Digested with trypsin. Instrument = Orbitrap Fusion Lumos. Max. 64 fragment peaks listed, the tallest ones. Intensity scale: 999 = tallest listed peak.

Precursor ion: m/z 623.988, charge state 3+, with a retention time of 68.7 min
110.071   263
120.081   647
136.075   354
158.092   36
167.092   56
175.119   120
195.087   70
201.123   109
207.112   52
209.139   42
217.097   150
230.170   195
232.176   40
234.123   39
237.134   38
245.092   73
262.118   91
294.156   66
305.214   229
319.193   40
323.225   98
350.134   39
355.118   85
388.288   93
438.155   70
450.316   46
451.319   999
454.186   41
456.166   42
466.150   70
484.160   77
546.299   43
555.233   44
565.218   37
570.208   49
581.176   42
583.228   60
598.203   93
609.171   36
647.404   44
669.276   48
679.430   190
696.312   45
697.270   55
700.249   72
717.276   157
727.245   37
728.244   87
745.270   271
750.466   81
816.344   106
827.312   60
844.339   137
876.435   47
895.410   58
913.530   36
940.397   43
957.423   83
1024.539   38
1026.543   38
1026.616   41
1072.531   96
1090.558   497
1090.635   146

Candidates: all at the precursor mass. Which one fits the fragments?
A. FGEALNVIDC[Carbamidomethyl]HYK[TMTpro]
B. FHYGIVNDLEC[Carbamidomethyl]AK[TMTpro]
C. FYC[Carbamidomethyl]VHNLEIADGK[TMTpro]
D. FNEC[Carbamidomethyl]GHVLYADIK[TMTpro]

(D)
How many b and y ions does each candidate match? 1 for A, 1 for B, 1 for C and 9 for D.

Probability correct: 99%
Identified fragments: 110.071 is immonium H, 120.081 is immonium F, 136.075 is immonium Y, 167.092 is int(GH-CO), 195.087 is int(GH), 209.139 is int(HV-CO), 234.123 is a2, 237.134 is int(HV), 245.092 is b2-NH3, 262.118 is b2, 294.156 is int(GHV), 305.214 is cleaved tag, 350.134 is int(YAD), 355.118 is int(C[Carbamidomethyl]GH), 451.319 is y1, 454.186 is int(C[Carbamidomethyl]GHV), 484.160 is int(EC[Carbamidomethyl]GH), 679.430 is y3, 717.276 is a6, 728.244 is b6-NH3, 745.270 is b6, 750.466 is y4, 816.344 is a7, 827.312 is b7-NH3, 844.339 is b7, 913.530 is y5, 940.397 is b8-NH3, 957.423 is b8, 1026.616 is y6